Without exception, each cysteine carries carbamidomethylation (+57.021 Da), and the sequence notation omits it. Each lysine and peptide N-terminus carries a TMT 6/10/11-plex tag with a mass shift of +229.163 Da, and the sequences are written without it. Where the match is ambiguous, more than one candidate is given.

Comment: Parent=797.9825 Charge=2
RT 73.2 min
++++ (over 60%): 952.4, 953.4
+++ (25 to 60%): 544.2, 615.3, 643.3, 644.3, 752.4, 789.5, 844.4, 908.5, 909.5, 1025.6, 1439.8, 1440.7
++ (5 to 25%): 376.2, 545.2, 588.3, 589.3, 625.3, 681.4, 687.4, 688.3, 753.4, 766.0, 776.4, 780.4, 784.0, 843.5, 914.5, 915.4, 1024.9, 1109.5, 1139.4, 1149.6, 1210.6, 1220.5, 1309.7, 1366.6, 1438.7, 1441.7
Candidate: GVTTVGVAYAAK
Confidence in the match: 70%
Other candidates: n/a
What each peak is: 376.2 = y1, 681.4 = y4, 752.4 = y5, 908.5 = y7, 588.3 = b4, 687.4 = b5, 843.5 = b7, 914.5 = b8, 915.4 = b8 M+1

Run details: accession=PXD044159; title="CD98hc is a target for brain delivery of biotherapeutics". Sample organism: Homo sapiens. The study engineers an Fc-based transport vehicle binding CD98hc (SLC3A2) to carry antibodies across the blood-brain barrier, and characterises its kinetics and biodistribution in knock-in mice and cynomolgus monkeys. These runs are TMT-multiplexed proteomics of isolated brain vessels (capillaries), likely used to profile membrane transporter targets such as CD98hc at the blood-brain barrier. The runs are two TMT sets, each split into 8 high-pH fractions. The proteins had been digested by trypsin. Mass spectrometer Orbitrap Fusion, fragmentation CID. Low-resolution MS/MS; allow 0.5 m/z on fragment masses.